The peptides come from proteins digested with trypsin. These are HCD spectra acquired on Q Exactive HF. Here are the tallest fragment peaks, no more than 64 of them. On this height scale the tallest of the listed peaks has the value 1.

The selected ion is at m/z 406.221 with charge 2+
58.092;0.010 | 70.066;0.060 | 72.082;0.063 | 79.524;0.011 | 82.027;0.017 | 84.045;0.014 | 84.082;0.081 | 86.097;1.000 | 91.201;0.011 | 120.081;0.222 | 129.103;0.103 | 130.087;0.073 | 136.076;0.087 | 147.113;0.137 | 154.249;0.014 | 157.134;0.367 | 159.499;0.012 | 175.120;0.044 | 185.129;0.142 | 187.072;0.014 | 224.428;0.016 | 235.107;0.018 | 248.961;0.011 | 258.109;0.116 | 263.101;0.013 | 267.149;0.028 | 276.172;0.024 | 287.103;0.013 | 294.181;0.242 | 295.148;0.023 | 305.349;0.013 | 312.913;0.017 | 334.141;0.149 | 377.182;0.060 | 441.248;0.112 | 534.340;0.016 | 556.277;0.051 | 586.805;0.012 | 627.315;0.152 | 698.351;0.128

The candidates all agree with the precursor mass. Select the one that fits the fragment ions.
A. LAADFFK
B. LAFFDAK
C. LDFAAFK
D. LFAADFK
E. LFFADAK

Choice A (LAADFFK).

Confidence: 99%
Peaks accounted for:
86.097,imm(L/I)
157.134,a2
294.181,y2
120.081,imm(F)
627.315,y5
334.141,ADF internal
185.129,b2
147.113,y1
698.351,y6
258.109,AAD internal
441.248,y3
129.103,y1-H2O
84.082,imm(K-NH3)
130.087,y1-NH3
556.277,y4
276.172,y2-H2O
235.107,DF-CO internal
187.072,AD internal
263.101,DF internal